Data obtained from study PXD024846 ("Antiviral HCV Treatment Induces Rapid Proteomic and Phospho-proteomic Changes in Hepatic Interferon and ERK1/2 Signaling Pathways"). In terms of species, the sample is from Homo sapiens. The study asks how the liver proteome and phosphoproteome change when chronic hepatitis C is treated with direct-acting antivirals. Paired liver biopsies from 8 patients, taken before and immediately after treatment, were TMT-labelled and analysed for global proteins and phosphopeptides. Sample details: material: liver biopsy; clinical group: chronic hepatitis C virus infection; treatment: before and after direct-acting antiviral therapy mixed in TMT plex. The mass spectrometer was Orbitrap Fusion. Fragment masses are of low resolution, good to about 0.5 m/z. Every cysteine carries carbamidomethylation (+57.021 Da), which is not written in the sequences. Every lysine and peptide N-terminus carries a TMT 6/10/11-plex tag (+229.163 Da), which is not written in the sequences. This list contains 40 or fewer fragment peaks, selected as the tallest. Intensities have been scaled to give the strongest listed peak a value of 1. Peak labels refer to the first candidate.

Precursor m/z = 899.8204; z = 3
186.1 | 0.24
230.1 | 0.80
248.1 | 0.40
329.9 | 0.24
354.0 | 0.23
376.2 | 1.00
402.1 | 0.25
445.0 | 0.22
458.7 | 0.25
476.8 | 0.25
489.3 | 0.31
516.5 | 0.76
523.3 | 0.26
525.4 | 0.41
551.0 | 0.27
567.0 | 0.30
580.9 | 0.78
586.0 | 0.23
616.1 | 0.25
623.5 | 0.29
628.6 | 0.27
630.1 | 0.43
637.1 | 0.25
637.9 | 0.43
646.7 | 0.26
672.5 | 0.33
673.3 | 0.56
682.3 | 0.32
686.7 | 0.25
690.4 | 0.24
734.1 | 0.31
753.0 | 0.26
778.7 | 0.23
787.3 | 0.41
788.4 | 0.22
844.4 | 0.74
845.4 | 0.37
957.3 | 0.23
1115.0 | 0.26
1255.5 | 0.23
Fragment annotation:
y1 +K: 376.2
y2 +L: 489.3
y4 +SN: 690.4
y5 +P: 787.3
y6 +G: 844.4
y9++ +GAE: 551.0
y11 +GP: 1255.5
y11++: 628.6
b6++: 630.1
b7++ +L: 686.7
b3-H3PO4++: 402.1
b4-H3PO4++: 458.7
b5-H3PO4++: 516.5
b6-H3PO4++: 580.9
b11-H3PO4++: 778.7
b8-H3PO4++ or y4-NH3: 673.3
y5 M+1: 788.4
y6 M+1: 845.4
Match: KFS(ph)LDELAGPGAEGPSNLK - almost certain, 99%
Error: -0.0 ppm | Explained intensity: 53% | Bond coverage: 9 of 18 | Source protein: E3 ubiquitin-protein ligase RNF8 (RNF8, O76064) | Organism: Homo sapiens | Stretches of unproven order: K1-E6, G9-P10, G11-E13, S16-N17